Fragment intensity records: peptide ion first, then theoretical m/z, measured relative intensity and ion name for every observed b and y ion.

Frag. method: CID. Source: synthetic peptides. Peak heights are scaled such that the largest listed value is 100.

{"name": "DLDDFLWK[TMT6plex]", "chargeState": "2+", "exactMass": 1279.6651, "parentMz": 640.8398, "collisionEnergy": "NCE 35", "peak_mz": [229.12,344.15,376.28,459.17,526.78,562.36,583.33,606.24,675.44,719.32,822.51,905.40,937.53,1052.56], "rel": [2,3,71,5,7,100,3,30,30,61,6,37,4,4], "assignment": ["b2","b3","y1","b4","y6(2+)","y2","y7(2+)","b5","y3","b6","y4","b7","y5","y6"]}

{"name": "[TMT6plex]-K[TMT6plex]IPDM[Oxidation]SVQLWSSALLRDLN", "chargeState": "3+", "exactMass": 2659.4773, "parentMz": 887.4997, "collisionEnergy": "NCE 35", "peak_mz": [294.22,350.76,407.74,456.80,517.27,530.32,573.83,587.43,587.81,623.37,630.36,687.40,700.51,708.39,743.44,757.92,797.56,801.44,814.48,836.98,901.51,912.59,924.01,959.53,980.99,988.54,1016.07,1037.54,1059.63,1072.61,1174.62,1208.18,1245.73,1264.72,1287.71,1415.76,1748.90], "rel": [2,8,5,100,12,8,18,12,2,28,10,85,22,2,70,5,10,5,25,48,18,10,5,15,5,43,22,5,5,12,45,12,15,5,18,15,10], "assignment": ["b1(2+)","b2(2+)","y7(2+)","b4(2+)","y4","b5(2+)","b6(2+)","b1","y10(2+)","b7(2+)","y5","b8(2+)","b2","y12(2+)","y6","y13(2+)","b3","y14(2+)","y7","b10(2+)","y8","b4","b12(2+)","b13(2+)","y17(2+)","y9","b14(2+)","y18(2+)","b5","b15(2+)","y10","b17(2+)","b7","b18(2+)","y11","y12","y15"]}

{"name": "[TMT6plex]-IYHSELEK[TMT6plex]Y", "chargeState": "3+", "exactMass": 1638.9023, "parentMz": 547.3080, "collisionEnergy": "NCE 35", "peak_mz": [322.19,343.25,365.71,391.24,430.23,486.77,499.27,506.32,539.34,551.29,643.38,668.38,729.92,730.41,781.47,859.45,910.51,997.54], "rel": [8,4,12,2,32,100,1,8,13,3,11,18,2,2,14,1,4,2], "assignment": ["b3(2+)","b1","b4(2+)","y4(2+)","b5(2+)","b6(2+)","y6(2+)","b2","y2","b7(2+)","b3","y3","b8(2+)","b4","y4","b5","y5","y6"]}

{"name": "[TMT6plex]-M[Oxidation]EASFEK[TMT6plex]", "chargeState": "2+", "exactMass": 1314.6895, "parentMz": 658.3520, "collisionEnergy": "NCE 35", "peak_mz": [376.28,377.21,505.32,506.25,577.29,652.39,664.32,739.42,810.46,811.39,939.50,940.43], "rel": [87,34,33,42,32,11,7,63,100,49,54,59], "assignment": ["y1","b1","y2","b2","b3","y3","b4","y4","y5","b5","y6","b6"]}

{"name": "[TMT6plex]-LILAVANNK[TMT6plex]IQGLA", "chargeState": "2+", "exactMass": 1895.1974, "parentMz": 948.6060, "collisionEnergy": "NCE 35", "peak_mz": [343.25,456.34,486.81,501.30,569.42,579.35,628.88,640.46,664.40,698.46,739.53,755.00,777.48,810.57,819.03,847.54,858.56,904.08,924.61,972.60,1038.65,1086.65,1157.68,1256.75,1327.79,1395.91,1440.87,1508.99,1553.96], "rel": [8,11,1,1,8,2,1,18,3,11,14,11,2,12,24,35,10,100,7,4,2,8,13,12,9,4,8,1,4], "assignment": ["b1","b2","y7(2+)","y5","b3","y9(2+)","y10(2+)","b4","y11(2+)","b9(2+)","b5","b10(2+)","y13(2+)","b6","b11(2+)","b12(2+)","y6","b13(2+)","b7","y7","b8","y8","y9","y10","y11","b9","y12","b10","y13"]}

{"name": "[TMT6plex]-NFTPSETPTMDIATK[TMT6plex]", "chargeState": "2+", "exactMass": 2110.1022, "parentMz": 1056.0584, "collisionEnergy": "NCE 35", "peak_mz": [344.21,376.28,477.32,491.28,504.78,548.36,592.33,661.44,760.40,776.41,905.46,907.51,1006.50,1008.56,1105.61,1204.60,1206.66,1335.70,1422.73,1450.67,1519.79,1563.76,1620.84,1634.79,1735.84,1767.90], "rel": [18,11,17,33,2,37,68,61,4,20,40,7,37,6,65,4,38,11,7,40,100,9,15,9,4,7], "assignment": ["b1","y1","y2","b2","y7(2+)","y3","b3","y4","y12(2+)","b5","b6","y6","b7","y7","y8","b9","y9","y10","y11","b11","y12","b12","y13","b13","b14","y14"]}

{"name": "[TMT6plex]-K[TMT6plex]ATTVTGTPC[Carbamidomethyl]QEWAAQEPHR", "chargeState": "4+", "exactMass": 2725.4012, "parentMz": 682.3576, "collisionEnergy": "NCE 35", "peak_mz": [312.18,329.74,369.19,375.18,380.26,404.71,409.23,430.78,480.32,497.75,530.84,537.24,538.27,559.35,562.27,587.43,589.93,609.88,622.96,626.30,656.64,658.47,666.33,706.31,714.00,737.37,738.42,754.84,802.45,808.41,851.44,866.97,884.40,960.01,994.49,995.53,1031.05,1060.68,1095.07,1123.53,1159.60,1208.12,1218.75,1251.59], "rel": [2,1,3,1,1,4,26,2,7,11,4,2,16,5,2,5,1,99,3,2,1,5,28,2,2,39,37,10,18,35,17,100,1,13,17,14,4,1,1,5,1,2,2,2], "assignment": ["y2","b2(2+)","y6(2+)","y9(3+)","b3(2+)","y7(2+)","y3","b4(2+)","b5(2+)","y8(2+)","b6(2+)","y13(3+)","y4","b7(2+)","y9(2+)","b1","y15(3+)","b8(2+)","y16(3+)","y10(2+)","y17(3+)","b2","y5","y11(2+)","y19(3+)","y6","b10(2+)","y12(2+)","b11(2+)","y7","b19(3+)","b12(2+)","y15(2+)","b13(2+)","y8","b14(2+)","b15(2+)","b6","b16(2+)","y9","b17(2+)","b18(2+)","b8","y10"]}

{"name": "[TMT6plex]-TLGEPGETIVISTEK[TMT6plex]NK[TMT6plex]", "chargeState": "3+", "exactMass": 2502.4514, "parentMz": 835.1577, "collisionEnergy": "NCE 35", "peak_mz": [331.22,376.28,424.29,444.30,488.81,490.32,501.32,539.34,582.85,630.37,639.40,688.93,727.42,745.47,784.44,796.00,847.58,860.52,889.03,913.48,937.55,976.62,1002.07,1007.58,1014.53,1030.59,1064.60,1077.67,1087.13,1127.61,1164.70,1226.68,1277.78,1339.77,1376.85,1426.80,1489.94,1590.98,1656.89,1720.03], "rel": [11,12,19,12,5,15,14,8,25,100,24,21,3,8,15,21,13,4,3,15,75,14,8,24,16,39,24,18,30,15,66,13,24,8,13,2,2,2,4,2], "assignment": ["b1","y1","y3(2+)","b2","y4(2+)","y2","b3","y5(2+)","y6(2+)","b4","y7(2+)","y8(2+)","b5","y9(2+)","b6","y10(2+)","y3","y11(2+)","y12(2+)","b7","y13(2+)","y4","y14(2+)","b15(2+)","b8","y15(2+)","b16(2+)","y5","y16(2+)","b9","y6","b10","y7","b11","y8","b12","y9","y10","b14","y11"]}

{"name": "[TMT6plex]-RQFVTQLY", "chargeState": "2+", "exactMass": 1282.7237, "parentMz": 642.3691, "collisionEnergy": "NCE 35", "peak_mz": [295.17,380.74,386.27,423.22,431.26,495.29,514.33,524.27,551.83,661.40,760.47,861.51,989.57,1102.66], "rel": [4,3,2,2,5,100,2,5,86,2,10,5,14,2], "assignment": ["y2","b4(2+)","b1","y3","b5(2+)","b6(2+)","b2","y4","b7(2+)","b3","b4","b5","b6","b7"]}

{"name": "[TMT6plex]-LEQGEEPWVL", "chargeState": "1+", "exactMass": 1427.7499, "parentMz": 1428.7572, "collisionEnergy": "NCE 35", "peak_mz": [472.30,514.30,600.36,657.38,786.42,915.46,957.47,1012.51,1198.59,1297.66], "rel": [10,2,12,10,39,100,1,5,16,21], "assignment": ["b2","y4","b3","b4","b5","b6","y8","b7","b8","b9"]}